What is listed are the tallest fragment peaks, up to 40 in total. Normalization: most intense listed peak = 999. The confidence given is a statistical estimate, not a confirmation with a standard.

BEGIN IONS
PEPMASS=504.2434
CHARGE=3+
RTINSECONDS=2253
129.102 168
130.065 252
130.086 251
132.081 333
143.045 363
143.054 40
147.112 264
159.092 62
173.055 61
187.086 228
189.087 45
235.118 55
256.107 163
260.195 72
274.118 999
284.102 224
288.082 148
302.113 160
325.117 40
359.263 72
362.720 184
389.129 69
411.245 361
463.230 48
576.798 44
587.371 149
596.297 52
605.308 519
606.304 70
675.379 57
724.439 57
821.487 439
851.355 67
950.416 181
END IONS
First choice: DWGDDTPHLDVLK [99%]
Molecular formula: C67H99N17O23 | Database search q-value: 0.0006 | Observed mass: 1509.708 Da
Fragment assignments: [(129.102, "y1-H2O"), (130.086, "y1-NH3"), (147.112, "y1"), (159.092, "imm. W"), (173.055, "int. GD"), (235.118, "int. PH"), (260.195, "y2"), (274.118, "a2"), (284.102, "b2-H2O"), (288.082, "int. GDD"), (302.113, "b2"), (359.263, "y3"), (362.720, "y6 2+"), (389.129, "int. GDDT"), (411.245, "y7 2+"), (463.230, "int. PHLD"), (576.798, "y10 2+"), (587.371, "y5"), (596.297, "y11-H2O 2+"), (605.308, "y11 2+"), (675.379, "int. PHLDVL"), (724.439, "y6"), (821.487, "y7")]

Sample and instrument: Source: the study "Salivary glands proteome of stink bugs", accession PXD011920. Conditions of this sample: material: salivary glands (mature females); extract: soluble protein, trypsin digest. Protease used: trypsin. The mass spectrometer used for acquisition was Q Exactive Plus.